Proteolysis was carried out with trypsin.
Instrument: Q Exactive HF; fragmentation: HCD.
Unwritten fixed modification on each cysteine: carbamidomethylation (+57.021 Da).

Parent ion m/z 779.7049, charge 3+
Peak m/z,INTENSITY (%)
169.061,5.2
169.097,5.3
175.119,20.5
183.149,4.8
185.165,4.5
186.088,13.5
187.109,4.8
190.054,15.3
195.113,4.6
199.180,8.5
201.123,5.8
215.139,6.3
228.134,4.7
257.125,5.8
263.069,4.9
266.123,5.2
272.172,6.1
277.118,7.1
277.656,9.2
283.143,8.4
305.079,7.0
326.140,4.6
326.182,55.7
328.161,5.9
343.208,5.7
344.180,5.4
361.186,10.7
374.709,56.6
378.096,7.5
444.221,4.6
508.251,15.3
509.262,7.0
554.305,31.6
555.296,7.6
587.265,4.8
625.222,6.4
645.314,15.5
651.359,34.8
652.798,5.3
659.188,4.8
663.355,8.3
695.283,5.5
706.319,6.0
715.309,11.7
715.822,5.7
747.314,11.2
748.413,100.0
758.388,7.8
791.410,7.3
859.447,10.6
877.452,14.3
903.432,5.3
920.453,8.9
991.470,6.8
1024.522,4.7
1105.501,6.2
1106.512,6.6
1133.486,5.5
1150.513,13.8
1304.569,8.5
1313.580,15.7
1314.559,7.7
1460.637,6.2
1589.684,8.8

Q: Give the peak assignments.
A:
  169.061 b2-NH3
  169.097 internal AP
  175.119 y1
  186.088 b2
  195.113 internal PP
  228.134 internal NL
  266.123 internal HQ
  272.172 y2
  277.118 internal FE
  277.656 y5 2+
  326.182 y6 2+
  343.208 y3
  374.709 y7 2+
  508.251 internal IHQE
  554.305 y5
  651.359 y6
  663.355 b6
  748.413 y7
  791.410 b7
  859.447 y8-H2O
  877.452 y8
  903.432 b8-NH3
  920.453 b8
  1024.522 y9
  1133.486 b10-NH3
  1150.513 b10
  1313.580 b11
  1460.637 b12
  1589.684 b13

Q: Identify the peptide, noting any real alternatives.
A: ANLNIHQEN[Deamidated]DYFEPPPNAPR
ID confidence: 95%